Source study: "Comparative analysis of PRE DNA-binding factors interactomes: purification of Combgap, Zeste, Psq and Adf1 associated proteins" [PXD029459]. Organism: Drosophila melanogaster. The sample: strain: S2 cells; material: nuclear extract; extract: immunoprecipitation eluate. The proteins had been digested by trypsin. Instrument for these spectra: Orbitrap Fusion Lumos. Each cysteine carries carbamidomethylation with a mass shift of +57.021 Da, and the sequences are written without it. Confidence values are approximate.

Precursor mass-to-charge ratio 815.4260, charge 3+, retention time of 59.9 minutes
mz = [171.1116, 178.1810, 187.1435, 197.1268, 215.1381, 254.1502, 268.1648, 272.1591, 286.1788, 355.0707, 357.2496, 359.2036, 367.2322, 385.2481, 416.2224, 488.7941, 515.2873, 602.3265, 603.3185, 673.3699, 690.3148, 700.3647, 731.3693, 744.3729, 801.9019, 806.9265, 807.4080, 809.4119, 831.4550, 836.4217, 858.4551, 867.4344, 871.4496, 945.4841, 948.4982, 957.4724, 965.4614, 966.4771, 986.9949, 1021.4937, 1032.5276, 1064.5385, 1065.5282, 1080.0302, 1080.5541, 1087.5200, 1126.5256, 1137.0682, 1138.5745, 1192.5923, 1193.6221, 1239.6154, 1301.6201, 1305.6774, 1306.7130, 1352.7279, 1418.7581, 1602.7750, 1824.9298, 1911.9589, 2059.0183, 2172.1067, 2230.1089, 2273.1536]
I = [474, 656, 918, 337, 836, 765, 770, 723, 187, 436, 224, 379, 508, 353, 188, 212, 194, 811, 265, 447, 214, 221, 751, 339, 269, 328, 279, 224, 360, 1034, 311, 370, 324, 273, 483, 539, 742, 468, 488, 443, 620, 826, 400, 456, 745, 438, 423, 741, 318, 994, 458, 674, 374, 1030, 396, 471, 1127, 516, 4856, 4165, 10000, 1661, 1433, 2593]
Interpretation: LTAVSEQLSYIIQQNHEELTK, fairly high
Modifications: none
Calculated monoisotopic mass: 2443.2595 Da
Precursor error: -1.3 ppm
Peak annotations: a2 187.1435, b2-H2O 197.1268, b2 215.1381, b3-H2O 268.1648, b3 286.1788, a4 357.2496, b4-H2O 367.2322, b4 385.2481, y13^2 801.9019, precursor-H2O^3 809.4119, y14^2 858.4551, y16^2 986.9949, y17-H2O^2 1021.4937, y10 1239.6154, y11 1352.7279, y19 2230.1089
Likely co-fragmented peptide: AVTIFSPDGHLLQVEYAQEAVR, charge 3, m/z 815.09; its peaks: b2 171.1116, b3 272.1591, y5 602.3265, y7 836.4217, y8 965.4614, y9 1064.5385, y10 1192.5923, y11 1305.6774, y12 1418.7581, y17 1911.9589, y18 2059.0183, y19 2172.1067, y20 2273.1536